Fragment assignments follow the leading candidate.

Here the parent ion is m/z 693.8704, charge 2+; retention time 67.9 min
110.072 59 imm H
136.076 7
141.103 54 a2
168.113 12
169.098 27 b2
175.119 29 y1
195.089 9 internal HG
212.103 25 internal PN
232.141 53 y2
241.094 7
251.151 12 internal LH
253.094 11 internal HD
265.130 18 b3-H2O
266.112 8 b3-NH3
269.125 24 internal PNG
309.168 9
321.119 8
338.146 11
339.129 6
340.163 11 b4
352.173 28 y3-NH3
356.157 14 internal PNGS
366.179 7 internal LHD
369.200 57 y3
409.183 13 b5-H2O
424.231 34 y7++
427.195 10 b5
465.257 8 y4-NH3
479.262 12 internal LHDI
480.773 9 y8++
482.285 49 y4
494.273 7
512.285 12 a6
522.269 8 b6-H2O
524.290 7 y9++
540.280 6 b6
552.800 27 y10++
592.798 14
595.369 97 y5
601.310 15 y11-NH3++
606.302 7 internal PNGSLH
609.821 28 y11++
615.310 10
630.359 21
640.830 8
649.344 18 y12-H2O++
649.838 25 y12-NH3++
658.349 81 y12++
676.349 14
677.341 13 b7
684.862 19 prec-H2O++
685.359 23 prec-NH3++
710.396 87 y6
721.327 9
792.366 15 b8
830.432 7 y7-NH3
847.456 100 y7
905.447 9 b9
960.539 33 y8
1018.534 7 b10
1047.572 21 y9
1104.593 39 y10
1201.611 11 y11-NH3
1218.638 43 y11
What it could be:
1. APNGSLHDILHGR (confidence 0.90)
Calculated mass: 1385.7164 Da
Error: +7.1 ppm
Explained intensity: 90%
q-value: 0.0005
Organism: Arabidopsis thaliana
Observed mass: 1385.726 Da
Peptide ends: one end was not made by the enzyme

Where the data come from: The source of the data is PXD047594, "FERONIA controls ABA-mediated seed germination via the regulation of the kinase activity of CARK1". The sample comes from Arabidopsis thaliana. Conditions of this sample: material: immunoprecipitated protein; extract: immunoprecipitation, tryptic digest. Digestion enzyme: trypsin. Instrument used: Q Exactive HF. Fragmentation used: HCD.